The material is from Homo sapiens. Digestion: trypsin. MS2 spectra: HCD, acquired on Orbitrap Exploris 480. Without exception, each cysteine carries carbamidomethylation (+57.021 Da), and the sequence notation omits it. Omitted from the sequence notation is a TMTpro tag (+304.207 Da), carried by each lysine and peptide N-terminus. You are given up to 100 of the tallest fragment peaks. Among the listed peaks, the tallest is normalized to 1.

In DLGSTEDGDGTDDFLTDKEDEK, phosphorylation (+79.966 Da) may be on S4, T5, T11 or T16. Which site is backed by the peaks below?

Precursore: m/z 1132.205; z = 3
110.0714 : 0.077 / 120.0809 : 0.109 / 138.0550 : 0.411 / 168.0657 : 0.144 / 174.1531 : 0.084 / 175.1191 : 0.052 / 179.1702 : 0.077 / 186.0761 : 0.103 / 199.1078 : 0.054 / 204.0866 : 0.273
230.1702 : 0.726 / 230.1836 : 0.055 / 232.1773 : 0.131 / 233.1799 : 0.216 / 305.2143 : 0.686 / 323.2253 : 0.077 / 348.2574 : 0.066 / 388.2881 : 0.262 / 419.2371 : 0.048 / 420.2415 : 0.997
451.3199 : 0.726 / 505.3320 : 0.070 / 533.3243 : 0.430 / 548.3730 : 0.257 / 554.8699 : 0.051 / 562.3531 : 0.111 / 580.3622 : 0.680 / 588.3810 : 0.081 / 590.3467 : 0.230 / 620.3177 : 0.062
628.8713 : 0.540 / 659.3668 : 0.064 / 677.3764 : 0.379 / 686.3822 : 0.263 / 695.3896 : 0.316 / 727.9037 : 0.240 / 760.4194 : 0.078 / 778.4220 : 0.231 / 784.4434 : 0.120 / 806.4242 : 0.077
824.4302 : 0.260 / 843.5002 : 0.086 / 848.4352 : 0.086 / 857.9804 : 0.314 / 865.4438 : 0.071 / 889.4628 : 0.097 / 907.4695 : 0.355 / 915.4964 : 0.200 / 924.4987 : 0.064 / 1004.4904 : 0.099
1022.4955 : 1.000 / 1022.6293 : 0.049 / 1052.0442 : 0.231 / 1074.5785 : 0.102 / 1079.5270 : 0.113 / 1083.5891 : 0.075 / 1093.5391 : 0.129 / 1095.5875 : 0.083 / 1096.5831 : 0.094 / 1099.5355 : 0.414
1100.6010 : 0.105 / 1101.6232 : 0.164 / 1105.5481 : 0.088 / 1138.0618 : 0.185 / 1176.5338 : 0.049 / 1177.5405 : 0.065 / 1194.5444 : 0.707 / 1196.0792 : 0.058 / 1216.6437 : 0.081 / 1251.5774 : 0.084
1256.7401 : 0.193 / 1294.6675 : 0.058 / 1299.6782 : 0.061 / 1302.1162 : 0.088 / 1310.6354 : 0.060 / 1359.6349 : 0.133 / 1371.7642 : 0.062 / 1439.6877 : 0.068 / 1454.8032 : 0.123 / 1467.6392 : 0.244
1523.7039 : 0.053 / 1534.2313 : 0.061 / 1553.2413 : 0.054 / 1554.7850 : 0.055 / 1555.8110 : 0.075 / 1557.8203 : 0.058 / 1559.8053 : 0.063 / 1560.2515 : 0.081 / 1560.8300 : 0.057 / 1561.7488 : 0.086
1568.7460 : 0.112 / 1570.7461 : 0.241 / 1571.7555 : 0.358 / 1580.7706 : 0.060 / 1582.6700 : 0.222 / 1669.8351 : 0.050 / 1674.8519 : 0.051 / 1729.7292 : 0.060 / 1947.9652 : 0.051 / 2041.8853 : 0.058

What is seen for b12 at 1467.6392, b13 at 1582.6700 and b14 at 1729.7292 fits T16 and does not fit T11. Fits T16, not T5: b6 at 907.4695, b7 at 1022.4955 and b9 at 1194.5444. The modification must be on T16, not on S4, to fit b6 at 907.4695, b7 at 1022.4955 and b9 at 1194.5444. The modified site is T16, giving DLGSTEDGDGTDDFLT[Phospho]DKEDEK.

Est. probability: 99%
Marked peaks:
1022.4955,b7
420.2415,b1
451.3199,y1
1194.5444,b9
305.2143,tag ion
580.3622,y2
628.8713,y5++
533.3243,b2
1099.5355,precursor-H3PO4+++
677.3764,b4
907.4695,b6
695.3896,y3
857.9804,y9-H3PO4++
686.3822,y6++
824.4302,y4
1467.6392,b12
727.9037,y7-H3PO4++
1052.0442,y13-H3PO4++
778.4220,b5
590.3467,b3
1582.6700,b13
915.4964,y10-H3PO4++
1256.7401,y5
1138.0618,y15-H3PO4++
1454.8032,y7-H3PO4
784.4434,y8-H3PO4++
1079.5270,b8
562.3531,a3
120.0809,imm F
1004.4904,b7-H2O
889.4628,b6-H2O
1251.5774,b10
760.4194,b5-H2O
806.4242,y4-H2O
505.3320,a2
1177.5405,b9-H2O isotope
659.3668,b4-H2O
1371.7642,y6
1729.7292,b14
1310.6354,y18-H3PO4++
1176.5338,b9-H2O